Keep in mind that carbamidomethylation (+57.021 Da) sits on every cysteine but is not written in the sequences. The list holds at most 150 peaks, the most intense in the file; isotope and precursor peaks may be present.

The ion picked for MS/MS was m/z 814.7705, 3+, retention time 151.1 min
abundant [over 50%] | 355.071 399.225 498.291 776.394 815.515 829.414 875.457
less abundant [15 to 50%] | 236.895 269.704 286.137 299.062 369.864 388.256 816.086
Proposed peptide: AVDLVQPFVEGLADIVDMAAIQK
Reliability: strong
Modified residues: none
Calculated monoisotopic mass: 2441.2876 Da
Observed mass: 2441.290 Da
Ions assigned:
286.137	b3
388.256	y3
399.225	b4
498.291	b5
776.394	y7
875.457	y8

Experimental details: The sample is from Salmonella enterica subsp. enterica serovar Typhimurium str. 14028S. Sample conditions: strain: 14028s (NCTC 12023); genotype: wild type; material: whole cell lysate; treatment: growth temperature 20 °C; medium: LB medium. Enzymatic digestion was performed using trypsin. The spectra were recorded on Q Exactive.